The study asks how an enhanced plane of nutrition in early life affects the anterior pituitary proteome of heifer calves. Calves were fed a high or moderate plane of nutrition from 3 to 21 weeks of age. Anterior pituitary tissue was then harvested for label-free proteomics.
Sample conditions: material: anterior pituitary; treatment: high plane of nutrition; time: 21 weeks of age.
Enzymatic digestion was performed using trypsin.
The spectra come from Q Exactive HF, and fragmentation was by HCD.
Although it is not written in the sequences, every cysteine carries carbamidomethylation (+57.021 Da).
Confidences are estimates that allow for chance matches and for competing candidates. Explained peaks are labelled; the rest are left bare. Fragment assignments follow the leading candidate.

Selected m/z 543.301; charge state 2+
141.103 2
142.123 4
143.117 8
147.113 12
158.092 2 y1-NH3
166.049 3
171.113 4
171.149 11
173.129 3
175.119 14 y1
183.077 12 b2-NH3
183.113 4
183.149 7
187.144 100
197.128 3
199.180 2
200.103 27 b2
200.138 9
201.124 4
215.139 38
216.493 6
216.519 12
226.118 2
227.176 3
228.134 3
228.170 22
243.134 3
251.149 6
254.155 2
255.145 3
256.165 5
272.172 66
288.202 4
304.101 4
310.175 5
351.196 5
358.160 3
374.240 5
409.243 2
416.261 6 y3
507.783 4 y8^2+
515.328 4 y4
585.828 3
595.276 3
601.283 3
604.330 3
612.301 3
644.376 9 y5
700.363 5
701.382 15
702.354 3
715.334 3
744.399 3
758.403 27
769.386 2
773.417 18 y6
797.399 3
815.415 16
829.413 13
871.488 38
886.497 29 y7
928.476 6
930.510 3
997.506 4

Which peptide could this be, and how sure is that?
AQIEEVLQR 99%

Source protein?
Utrophin (UTRN, A0AAA9TJR2), residues 1813 to 1821.

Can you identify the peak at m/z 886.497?
Ion y7 is the peak at m/z 886.497: the last 7 residues (IEEVLQR), charge 1+.

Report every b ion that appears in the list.
b2.